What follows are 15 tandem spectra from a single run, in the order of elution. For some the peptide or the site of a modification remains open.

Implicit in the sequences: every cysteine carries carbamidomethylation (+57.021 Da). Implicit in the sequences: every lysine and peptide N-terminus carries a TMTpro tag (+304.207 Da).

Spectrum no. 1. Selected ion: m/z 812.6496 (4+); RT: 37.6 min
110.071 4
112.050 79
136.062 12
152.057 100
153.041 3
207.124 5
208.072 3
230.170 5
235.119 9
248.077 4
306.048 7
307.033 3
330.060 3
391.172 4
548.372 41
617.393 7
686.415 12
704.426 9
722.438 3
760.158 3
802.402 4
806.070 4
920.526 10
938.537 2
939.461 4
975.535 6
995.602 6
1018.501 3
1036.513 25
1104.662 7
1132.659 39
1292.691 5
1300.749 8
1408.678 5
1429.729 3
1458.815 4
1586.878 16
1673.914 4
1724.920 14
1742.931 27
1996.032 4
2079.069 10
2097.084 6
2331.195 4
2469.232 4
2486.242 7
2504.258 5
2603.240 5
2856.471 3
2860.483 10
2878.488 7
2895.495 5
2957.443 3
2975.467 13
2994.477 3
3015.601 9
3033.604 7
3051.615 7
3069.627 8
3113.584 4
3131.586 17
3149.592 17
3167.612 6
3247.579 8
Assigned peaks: -
Call: unknown
Observed mass: 3246.569 Da

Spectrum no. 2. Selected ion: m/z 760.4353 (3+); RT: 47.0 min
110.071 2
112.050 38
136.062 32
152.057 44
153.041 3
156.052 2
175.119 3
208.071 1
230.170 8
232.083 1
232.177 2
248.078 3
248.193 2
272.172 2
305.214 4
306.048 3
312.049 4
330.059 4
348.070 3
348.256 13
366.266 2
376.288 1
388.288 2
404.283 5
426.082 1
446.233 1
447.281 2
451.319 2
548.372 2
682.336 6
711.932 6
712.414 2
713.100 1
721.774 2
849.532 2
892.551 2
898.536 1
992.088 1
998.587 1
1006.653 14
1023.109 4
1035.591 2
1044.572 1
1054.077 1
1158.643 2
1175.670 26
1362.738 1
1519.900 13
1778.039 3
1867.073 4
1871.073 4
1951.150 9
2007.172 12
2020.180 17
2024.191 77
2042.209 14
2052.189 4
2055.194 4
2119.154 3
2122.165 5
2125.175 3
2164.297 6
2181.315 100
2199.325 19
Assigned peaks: 175.119 = y1 +R, 272.172 = y2 +P, 892.551 = y5 +TSK, 1175.670 = y8 +PGE, 404.283 = b1 +V, 1158.643 = y8-NH3, 1778.039 = y11-H3PO4, 1006.653 = b4-H3PO4, 1044.572 = b11-NH3 2+, 376.288 = a1, 305.214 = tag ion
Call: VTKS[Phospho]PGETSKPR - moderate
Observed mass: 2278.284 Da

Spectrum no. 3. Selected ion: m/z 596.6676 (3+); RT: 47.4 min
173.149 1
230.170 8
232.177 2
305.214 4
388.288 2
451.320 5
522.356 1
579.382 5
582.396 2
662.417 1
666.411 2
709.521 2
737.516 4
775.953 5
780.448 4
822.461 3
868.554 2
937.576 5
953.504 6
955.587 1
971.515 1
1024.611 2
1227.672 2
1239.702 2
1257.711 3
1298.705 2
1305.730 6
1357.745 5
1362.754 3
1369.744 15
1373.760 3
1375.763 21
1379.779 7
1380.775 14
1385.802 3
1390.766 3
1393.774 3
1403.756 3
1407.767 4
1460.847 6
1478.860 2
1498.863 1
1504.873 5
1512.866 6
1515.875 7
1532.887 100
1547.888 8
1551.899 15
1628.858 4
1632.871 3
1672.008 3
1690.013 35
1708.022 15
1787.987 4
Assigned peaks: 451.320 = y1 +K, 522.356 = y2 +A, 579.382 = y3 +G, 666.411 = y4 +S, 737.516 = b1 +K, 868.554 = b2 +M, 955.587 = b3 +S, 822.461 = y6-H3PO4, 953.504 = y7-H3PO4, 937.576 = b3-H2O, 1024.611 = b4-H3PO4, 1239.702 = b7-H3PO4, 709.521 = a1, 1787.987 = precursor, 305.214 = tag ion
Call: KMSS[Phospho]SGAK - moderate; KMS[Phospho]SSGAK - very low
These differ only in where the modification sits.
Observed mass: 1786.981 Da

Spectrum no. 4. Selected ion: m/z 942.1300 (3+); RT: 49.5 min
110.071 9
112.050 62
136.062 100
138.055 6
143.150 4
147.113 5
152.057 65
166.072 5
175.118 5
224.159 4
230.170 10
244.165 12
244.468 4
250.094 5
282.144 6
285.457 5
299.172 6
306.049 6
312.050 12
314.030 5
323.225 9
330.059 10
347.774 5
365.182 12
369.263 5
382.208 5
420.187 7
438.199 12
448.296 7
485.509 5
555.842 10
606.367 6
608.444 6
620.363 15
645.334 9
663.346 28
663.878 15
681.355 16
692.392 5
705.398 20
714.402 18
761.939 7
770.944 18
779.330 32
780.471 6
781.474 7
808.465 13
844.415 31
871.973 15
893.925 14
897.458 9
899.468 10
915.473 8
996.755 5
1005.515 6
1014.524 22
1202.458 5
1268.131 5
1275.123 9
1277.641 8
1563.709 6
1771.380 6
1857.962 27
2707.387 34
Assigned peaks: -
Call: unassigned
Observed mass: 2823.368 Da

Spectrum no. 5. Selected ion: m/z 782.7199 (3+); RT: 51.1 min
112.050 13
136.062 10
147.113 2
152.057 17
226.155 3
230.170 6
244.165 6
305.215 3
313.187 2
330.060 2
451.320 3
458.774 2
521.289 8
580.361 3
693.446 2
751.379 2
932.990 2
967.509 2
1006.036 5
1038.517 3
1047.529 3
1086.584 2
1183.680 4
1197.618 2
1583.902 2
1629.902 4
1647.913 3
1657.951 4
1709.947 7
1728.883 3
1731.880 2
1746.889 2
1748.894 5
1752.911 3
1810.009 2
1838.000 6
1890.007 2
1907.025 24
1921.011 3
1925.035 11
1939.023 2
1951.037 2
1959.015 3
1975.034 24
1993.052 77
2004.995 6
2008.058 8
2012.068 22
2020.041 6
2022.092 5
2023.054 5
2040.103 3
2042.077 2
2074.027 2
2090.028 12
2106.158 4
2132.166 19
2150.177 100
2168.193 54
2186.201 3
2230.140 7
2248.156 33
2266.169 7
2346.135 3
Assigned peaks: -
Call: no confident match
Observed mass: 2345.138 Da

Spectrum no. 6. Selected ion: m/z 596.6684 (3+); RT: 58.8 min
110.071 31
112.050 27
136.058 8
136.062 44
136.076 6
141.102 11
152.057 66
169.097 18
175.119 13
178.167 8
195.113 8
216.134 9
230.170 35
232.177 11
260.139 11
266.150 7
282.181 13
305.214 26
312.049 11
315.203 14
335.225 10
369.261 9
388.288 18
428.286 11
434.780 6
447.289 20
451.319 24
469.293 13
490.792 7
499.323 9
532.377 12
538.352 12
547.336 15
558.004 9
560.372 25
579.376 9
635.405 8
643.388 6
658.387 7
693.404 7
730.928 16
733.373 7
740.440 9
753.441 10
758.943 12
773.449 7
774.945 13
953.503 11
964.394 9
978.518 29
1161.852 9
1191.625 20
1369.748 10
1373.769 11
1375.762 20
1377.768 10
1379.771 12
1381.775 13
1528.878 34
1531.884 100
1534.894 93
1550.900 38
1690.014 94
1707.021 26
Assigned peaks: 451.319 = y1 +K, 579.376 = y3 +GA, 753.441 = y5 +SS, 369.261 = b1 2+ +K, 434.780 = b2 2+ +M, 953.503 = y7-H3PO4, 469.293 = b3-H3PO4 2+, 305.214 = tag ion
Call: KMS[Phospho]SSGAK - high
Modified residues: phosphorylation on S3 | Monoisotopic mass: 1786.9834 Da | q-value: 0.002 | Observed mass: 1786.983 Da | Stretches of unproven order: G6-A7

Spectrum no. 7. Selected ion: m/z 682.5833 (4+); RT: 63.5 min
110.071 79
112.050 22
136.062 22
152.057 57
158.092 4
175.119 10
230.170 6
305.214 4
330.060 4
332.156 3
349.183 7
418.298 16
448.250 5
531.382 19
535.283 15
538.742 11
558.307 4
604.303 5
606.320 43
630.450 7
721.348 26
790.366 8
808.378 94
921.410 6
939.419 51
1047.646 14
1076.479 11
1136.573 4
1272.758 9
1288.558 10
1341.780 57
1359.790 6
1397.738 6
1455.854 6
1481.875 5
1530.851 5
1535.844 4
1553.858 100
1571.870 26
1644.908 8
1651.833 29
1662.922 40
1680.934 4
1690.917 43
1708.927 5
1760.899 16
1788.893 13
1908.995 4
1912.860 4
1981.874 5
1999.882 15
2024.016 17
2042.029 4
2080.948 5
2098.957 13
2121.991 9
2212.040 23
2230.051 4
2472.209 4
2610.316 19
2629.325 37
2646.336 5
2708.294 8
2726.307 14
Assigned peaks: 175.119 = y1 +R, 349.183 = y3 +SS, 448.250 = y4 +V, 535.283 = y5 +S, 606.320 = y6 +A, 721.348 = y7 +D, 808.378 = y8 +S, 939.419 = y9 +M, 1076.479 = y10 +H, 538.742 = y10 2+, 1288.558 = y12 +PD, 418.298 = b1 +I, 531.382 = b2 +L, 630.450 = b3 +V, 1047.646 = b7, 1272.758 = b9 +PQ, 1651.833 = b12 +S[Phospho]PD, 1788.893 = b13 +H, 2121.991 = b16 +MSD, 158.092 = y1-NH3, 332.156 = y3-NH3, 790.366 = y8-H2O, 921.410 = y9-H2O, 1912.860 = y18-H3PO4, 1999.882 = y19-H3PO4, 2098.957 = y20-H3PO4, 2212.040 = y21-H3PO4, 1341.780 = b10-H3PO4, 1553.858 = b12-H3PO4, 1690.917 = b13-H3PO4, 1908.995 = b15-H3PO4, 2024.016 = b16-H3PO4, 1760.899 = a13, 110.071 = immonium H, 305.214 = tag ion
Call: ILVSSSRPQS[Phospho]PDHMSDASVSSR - very high
Modified residues: phosphorylation on S10 | Monoisotopic mass: 2726.3019 Da | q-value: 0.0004 | Observed mass: 2726.304 Da | Stretches of unproven order: S4-R7, P8-Q9, P11-D12

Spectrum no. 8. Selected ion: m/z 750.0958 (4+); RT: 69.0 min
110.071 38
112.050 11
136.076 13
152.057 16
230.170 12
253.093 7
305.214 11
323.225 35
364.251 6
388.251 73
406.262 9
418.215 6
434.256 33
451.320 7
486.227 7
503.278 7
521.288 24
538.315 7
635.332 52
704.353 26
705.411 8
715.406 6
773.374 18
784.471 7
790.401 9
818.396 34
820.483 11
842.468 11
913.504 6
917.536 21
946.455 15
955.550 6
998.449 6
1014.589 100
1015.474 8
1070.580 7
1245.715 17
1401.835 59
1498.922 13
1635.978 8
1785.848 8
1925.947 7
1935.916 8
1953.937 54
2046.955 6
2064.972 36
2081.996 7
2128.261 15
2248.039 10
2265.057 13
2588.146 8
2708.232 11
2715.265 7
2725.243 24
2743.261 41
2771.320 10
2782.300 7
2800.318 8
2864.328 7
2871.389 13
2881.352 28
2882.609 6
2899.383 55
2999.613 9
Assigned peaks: -
Call: none found
Observed mass: 2996.354 Da

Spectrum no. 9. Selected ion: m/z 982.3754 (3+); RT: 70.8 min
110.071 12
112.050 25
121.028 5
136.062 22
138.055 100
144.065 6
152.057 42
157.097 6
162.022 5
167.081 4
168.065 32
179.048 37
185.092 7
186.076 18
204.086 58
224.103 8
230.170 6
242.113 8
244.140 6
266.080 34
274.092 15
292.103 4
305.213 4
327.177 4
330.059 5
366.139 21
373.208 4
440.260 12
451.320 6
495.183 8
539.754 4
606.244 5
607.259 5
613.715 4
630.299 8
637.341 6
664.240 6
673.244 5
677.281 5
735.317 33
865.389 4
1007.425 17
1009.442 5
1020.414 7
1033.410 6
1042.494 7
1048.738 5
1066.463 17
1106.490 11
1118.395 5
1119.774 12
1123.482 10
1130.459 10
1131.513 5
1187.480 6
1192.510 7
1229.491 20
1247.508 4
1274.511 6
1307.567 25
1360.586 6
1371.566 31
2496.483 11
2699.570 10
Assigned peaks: -
Call: unknown
Observed mass: 2944.104 Da

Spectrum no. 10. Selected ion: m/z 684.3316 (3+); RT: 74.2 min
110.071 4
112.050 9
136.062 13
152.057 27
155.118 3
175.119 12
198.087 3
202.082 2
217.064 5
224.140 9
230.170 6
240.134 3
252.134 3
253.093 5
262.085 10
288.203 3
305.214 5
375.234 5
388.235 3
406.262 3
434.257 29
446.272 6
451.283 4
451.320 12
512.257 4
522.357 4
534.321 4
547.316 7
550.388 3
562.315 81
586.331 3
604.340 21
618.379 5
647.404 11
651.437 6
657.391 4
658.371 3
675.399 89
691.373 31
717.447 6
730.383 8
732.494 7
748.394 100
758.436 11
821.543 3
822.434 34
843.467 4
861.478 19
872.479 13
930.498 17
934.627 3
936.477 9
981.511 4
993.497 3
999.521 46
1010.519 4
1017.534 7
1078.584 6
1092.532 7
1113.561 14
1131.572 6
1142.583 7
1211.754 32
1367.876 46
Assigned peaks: 175.119 = y1 +R, 288.203 = y2 +L, 375.234 = y3 +S, 446.272 = y4 +A, 547.316 = y5 +T, 604.340 = y6 +G, 691.373 = y7 +S, 748.394 = y8 +G, 861.478 = y9 +L, 434.257 = b1 +E, 562.315 = b2 +Q, 675.399 = b3 +L, 822.434 = b4 +M[Oxidation], 936.477 = b5 +N, 586.331 = y6-H2O, 730.383 = y8-H2O, 843.467 = y9-H2O, 930.498 = y10-H3PO4, 1017.534 = y11-H3PO4, 1131.572 = y12-H3PO4, 657.391 = b3-H2O, 658.371 = b3-NH3, 758.436 = b4-CH4SO, 872.479 = b5-CH4SO, 1092.532 = b7-H3PO4, 406.262 = a1, 534.321 = a2, 647.404 = a3, 202.082 = NS internal, 262.085 = M[Oxidation]N internal, 305.214 = tag ion
Call: EQLM[Oxidation]NSS[Phospho]LGSGTASLR - high
Modified residues: oxidation on M4 and phosphorylation on S7 | Monoisotopic mass: 2049.9727 Da | Observed mass: 2049.973 Da | Stretches of unproven order: S6-S7

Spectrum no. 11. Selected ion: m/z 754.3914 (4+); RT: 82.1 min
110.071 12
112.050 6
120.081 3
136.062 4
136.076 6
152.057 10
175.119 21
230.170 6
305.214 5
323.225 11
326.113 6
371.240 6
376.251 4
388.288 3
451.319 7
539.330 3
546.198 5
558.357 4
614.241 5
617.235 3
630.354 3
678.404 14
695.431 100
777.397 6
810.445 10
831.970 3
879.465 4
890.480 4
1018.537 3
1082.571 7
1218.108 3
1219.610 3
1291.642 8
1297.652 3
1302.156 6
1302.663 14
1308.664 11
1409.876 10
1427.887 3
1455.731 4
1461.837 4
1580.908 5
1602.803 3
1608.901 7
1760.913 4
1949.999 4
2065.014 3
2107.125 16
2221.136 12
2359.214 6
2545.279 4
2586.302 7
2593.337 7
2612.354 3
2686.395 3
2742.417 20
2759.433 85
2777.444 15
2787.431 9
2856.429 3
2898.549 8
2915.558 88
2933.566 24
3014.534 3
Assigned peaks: -
Call: no confident match
Observed mass: 3013.536 Da

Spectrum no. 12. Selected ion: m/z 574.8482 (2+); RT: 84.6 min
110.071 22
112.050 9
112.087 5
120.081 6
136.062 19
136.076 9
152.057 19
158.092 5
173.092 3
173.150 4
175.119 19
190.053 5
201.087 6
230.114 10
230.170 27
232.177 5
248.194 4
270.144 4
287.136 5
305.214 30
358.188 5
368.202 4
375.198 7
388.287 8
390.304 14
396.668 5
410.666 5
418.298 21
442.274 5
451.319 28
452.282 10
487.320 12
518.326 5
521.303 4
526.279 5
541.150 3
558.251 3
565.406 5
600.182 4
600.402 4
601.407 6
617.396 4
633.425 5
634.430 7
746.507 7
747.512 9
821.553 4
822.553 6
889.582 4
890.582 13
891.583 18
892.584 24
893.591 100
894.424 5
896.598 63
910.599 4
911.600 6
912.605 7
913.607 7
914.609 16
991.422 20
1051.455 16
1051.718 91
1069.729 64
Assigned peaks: -
Call: not identified
Observed mass: 1147.682 Da

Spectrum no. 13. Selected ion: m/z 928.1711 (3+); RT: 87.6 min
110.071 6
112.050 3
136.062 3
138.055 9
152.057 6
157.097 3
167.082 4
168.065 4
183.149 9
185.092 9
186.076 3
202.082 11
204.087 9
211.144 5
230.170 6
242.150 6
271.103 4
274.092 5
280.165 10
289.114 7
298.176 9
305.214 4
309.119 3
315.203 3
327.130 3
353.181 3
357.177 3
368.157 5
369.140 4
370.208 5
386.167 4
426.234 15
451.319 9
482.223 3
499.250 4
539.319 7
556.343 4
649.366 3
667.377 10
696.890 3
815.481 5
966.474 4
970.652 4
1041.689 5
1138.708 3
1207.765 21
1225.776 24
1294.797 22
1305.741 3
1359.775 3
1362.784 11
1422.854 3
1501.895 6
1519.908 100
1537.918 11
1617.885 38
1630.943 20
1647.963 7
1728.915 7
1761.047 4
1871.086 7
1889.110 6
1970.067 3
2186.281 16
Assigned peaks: -
Call: no confident match
Observed mass: 2781.491 Da

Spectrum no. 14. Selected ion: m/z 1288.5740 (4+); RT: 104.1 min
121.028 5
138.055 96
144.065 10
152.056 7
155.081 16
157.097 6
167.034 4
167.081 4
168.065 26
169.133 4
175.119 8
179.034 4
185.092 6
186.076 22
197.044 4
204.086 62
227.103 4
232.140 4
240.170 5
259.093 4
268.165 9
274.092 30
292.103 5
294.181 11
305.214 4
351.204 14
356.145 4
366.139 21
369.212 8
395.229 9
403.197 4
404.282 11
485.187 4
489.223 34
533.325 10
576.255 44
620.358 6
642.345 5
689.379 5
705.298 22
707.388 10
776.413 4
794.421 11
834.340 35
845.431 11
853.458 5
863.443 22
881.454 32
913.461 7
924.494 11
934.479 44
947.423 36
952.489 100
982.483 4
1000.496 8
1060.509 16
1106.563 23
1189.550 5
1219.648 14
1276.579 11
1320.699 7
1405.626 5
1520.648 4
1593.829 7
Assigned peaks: -
Call: no reliable match
Observed mass: 5150.267 Da

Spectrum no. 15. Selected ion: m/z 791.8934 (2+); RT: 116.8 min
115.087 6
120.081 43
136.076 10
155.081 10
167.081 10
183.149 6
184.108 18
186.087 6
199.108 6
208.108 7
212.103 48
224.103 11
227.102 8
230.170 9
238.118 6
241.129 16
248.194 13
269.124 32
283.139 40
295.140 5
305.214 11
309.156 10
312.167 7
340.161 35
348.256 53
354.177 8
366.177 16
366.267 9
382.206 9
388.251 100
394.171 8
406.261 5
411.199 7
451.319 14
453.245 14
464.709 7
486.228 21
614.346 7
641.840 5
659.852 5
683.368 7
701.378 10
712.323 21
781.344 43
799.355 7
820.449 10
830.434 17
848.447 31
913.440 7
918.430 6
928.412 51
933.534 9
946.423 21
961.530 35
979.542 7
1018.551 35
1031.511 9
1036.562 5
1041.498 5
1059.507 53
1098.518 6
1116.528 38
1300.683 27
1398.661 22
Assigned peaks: -
Call: unidentified
Observed mass: 1581.772 Da

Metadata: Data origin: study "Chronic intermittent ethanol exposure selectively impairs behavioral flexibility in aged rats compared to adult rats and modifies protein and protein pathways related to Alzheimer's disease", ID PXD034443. The specimen is from Rattus norvegicus. The sample: material: hippocampus; time: young adult (8 weeks old at start); extract: phosphopeptide enrichment; tmt mix: ethanol gavage and water gavage rats; fraction: 10. The digesting enzyme was trypsin. These spectra were measured on Q Exactive HF.